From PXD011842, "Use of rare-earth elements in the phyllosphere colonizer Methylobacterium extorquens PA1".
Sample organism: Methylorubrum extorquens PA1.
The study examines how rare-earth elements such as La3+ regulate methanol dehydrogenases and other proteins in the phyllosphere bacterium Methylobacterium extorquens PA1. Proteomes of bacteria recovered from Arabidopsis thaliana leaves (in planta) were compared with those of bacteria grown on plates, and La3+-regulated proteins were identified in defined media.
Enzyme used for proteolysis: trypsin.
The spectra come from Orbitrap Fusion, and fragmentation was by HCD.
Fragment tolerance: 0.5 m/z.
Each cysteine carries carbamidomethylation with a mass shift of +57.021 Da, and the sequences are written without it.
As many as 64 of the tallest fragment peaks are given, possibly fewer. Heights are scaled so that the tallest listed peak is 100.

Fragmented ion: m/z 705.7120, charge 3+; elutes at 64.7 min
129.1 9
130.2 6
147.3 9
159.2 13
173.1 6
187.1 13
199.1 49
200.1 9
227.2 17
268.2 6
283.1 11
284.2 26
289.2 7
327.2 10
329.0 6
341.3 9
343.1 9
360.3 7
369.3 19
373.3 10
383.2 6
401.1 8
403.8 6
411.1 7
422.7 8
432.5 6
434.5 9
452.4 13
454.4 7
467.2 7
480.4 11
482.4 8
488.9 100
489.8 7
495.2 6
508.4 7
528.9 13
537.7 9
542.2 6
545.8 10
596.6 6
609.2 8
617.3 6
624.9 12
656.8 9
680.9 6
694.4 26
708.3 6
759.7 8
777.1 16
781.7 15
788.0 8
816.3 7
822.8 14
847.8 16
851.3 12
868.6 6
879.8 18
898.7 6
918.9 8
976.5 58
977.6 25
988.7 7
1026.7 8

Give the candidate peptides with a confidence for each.
  IIGIGSVVGATGNPGQGNYAAAK | firm, 99%

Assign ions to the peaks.
147.3 y1 +K | 289.2 y3 +AA | 360.3 y4 +A | 694.4 y7 +GNY | 976.5 y10 +PGQ | 488.9 y10 2+ | 545.8 y11 2+ +N | 624.9 y13 2+ +TG | 227.2 b2 +II | 284.2 b3 +G | 454.4 b5 +IG | 434.5 b10 2+ | 129.1 y1-H2O | 199.1 a2 | 369.3 a4 | 977.6 y10 isotope

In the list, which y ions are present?
y1, y3, y4, y7, y10, y11 and y13.

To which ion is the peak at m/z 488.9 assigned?
m/z 488.9 is labelled y10 2+, which refers to the last 10 residues (PGQGNYAAAK), charge 2+.